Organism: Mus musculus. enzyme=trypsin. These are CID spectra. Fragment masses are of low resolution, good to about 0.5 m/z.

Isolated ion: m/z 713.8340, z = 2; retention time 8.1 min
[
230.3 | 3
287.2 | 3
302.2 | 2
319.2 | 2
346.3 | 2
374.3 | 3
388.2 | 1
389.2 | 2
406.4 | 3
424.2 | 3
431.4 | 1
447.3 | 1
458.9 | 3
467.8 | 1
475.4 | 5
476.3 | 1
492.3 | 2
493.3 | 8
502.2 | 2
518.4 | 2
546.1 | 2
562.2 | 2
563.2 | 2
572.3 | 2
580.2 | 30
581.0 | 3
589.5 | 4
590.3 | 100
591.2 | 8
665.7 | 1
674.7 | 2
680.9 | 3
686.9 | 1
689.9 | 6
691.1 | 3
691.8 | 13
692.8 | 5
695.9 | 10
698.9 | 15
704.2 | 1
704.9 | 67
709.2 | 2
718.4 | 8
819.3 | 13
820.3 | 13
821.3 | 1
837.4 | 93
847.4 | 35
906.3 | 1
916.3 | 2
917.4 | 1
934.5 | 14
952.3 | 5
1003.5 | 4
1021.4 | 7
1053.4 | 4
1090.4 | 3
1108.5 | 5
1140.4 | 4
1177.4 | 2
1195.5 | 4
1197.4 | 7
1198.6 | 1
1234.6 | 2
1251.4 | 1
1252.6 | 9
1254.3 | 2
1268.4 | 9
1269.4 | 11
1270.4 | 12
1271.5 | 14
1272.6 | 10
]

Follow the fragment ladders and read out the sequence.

Taking the precursor at m/z 713.8340 with its charge of 2+, we get a neutral mass of 1425.653 Da.

With water plus a proton (19.018) as the starting point, the y ladder from the C-terminus reads:
y? 406.4: +387.4 = an unresolved gap
y? 493.3: +86.9 = S
y? 580.2: +86.9 = S
y? 709.2: +129.0 = E
y? 837.4: +128.2 = Q
y? 952.3: +114.9 = D
y? 1053.4: +101.1 = T
y? 1140.4: +87.0 = S
MH+ exceeds the last y ion by 286.3, corresponding to G with the terminal +229.16

Start at 1.007 (a proton) and follow the b series from the N-terminus:
b1 287.2: +286.2 = G with the terminal +229.16
b2 374.3: +87.1 = S
b3 475.4: +101.1 = T
b4 590.3: +114.9 = D
b5 718.4: +128.1 = Q
b6 847.4: +129.0 = E
b7 934.5: +87.1 = S
b8 1021.4: +86.9 = S
b9 1108.5: +87.1 = S
b10 1195.5: +87.0 = S
b11 1252.6: +57.1 = G
From the last b ion to the whole peptide (MH+, less water): 156.1 = R

The peptide assignment is [+229.1629]-GSTDQESSSSGR, for which the calculated mass is 1425.653 Da.

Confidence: near certain, 99%
Fragment annotation:
b1 287.2
b2 374.3
y4 406.4
b3 475.4
y5 493.3
y6 580.2
y6 13C 581.0
b4 590.3
b4 13C 591.2
prec-H2O++ 704.9
y7 709.2
b5 718.4
y8-H2O 819.3
y8 837.4
b6 847.4
b7-H2O 916.3
b7 934.5
y9 952.3
b8-H2O 1003.5
b8 1021.4
y10 1053.4
b9-H2O 1090.4
b9 1108.5
y11 1140.4
b10 1195.5
b11 1252.6